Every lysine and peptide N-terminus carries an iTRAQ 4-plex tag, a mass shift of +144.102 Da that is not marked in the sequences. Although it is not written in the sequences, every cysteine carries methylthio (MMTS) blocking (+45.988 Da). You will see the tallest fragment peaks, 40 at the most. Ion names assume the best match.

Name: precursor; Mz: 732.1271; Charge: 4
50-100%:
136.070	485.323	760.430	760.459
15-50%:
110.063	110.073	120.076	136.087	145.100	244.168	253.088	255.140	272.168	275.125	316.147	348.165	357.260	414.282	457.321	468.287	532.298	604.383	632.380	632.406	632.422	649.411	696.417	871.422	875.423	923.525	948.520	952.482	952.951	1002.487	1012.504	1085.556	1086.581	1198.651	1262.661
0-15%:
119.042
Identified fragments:
- 272.168: y2
- 532.298: y4
- 875.423: y7
- 1012.504: y8
- 357.260: b2
- 414.282: b3
- 485.323: b4
- 632.380: b5
- 760.459: b6
- 923.525: b7
- 1085.556: y9-CH4SO
- 110.073: imm H
Ranked matches:
- VLGAFQYVYSDIYLHHDIDLM[+15.9949]PR: 90%
Modifications: oxidation on M21; Chemical formula: C133[13C]3H201N32[15N]O37S; Calculated monoisotopic mass: 2924.4653 Da; Intensity explained: 37%; Bonds covered: 10 of 22; Neutral mass: 2924.479 Da; Order taken from the database: V1-L2, V8-H15, D17-D19, L20-M21, P22-R23

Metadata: Taxon: Arabidopsis thaliana. Sample details: material: root; fraction: SCX fraction 48. Cleaved with trypsin. Measured on TripleTOF 5600.